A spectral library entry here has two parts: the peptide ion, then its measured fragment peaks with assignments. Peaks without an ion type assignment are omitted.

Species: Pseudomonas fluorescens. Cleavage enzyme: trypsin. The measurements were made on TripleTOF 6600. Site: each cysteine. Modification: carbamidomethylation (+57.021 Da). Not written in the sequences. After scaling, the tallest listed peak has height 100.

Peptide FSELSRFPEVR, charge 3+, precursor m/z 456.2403
86.097 <17> [imm(L/I)]
120.082 <66> [imm(F)]
207.114 <19> [a2]
235.107 <11> [b2]
274.188 <11> [y2]
500.281 <7> [y4]
647.351 <6> [y5]
1132.612 <74> [y9]
1219.647 <100> [y10]
Reliability: confident, 99%

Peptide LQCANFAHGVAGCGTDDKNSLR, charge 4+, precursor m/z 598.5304
86.098 <6> [imm(L/I)]
225.127 <1> [b2-NH3]
242.150 <6> [b2]
489.280 <2> [y4]
503.261 <1> [y9++]
600.345 <11> [y5-NH3]
617.370 <2> [y5]
647.301 <1> [y12++]
732.402 <3> [y6]
793.873 <3> [y15++]
829.389 <2> [y16++]
847.423 <2> [y7]
1005.499 <3> [y9]
1222.555 <2> [y11]
1293.596 <2> [y12]
1449.670 <2> [y14]
1989.912 <2> [y19]
2149.945 <37> [y20]
2260.986 <2> [y21-NH3]
2391.110 <100> [prec]
Reliability: confident, 99%

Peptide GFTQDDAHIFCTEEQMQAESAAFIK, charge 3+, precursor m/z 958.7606
120.081 <5> [imm(F)]
147.114 <10> [y1]
205.099 <5> [b2]
407.262 <10> [y3]
478.298 <7> [y4]
549.342 <7> [y5]
636.366 <34> [y6]
765.413 <44> [y7]
836.450 <100> [y8]
872.350 <12> [b8]
946.493 <5> [y9-H2O]
947.480 <17> [y9-NH3]
964.511 <87> [y9]
985.430 <22> [b9]
1055.441 <8> [b18++]
1095.549 <67> [y10]
1132.501 <21> [b10]
1206.594 <13> [y11-NH3]
1223.604 <28> [y11]
1292.535 <14> [b11]
1335.648 <7> [y12-NH3]
1352.653 <22> [y12]
1375.562 <6> [b12-H2O]
1393.572 <8> [b12]
1481.705 <6> [y13]
1522.635 <17> [b13]
1651.674 <10> [b14]
1761.729 <6> [b15-H2O]
1779.715 <13> [b15]
1910.778 <7> [b16]
2038.826 <9> [b17]
Reliability: confident, 99%

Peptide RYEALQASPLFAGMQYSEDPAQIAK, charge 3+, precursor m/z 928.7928
86.097 <10> [imm(L/I)]
627.386 <88> [y6]
633.332 <14> [b5]
742.409 <22> [y7]
761.397 <20> [b6]
832.429 <41> [b7]
871.455 <28> [y8]
901.445 <29> [b8-H2O]
919.464 <87> [b8]
958.481 <100> [y9]
1121.555 <100> [y10]
1129.602 <67> [b10]
1232.589 <19> [y11-NH3]
1249.611 <34> [y11]
1276.673 <26> [b11]
1347.708 <32> [b12]
1380.642 <9> [y12]
1404.729 <35> [b13]
1437.672 <34> [y13]
1508.714 <16> [y14]
1535.777 <23> [b14]
1826.896 <13> [b16]
Reliability: confident, 99%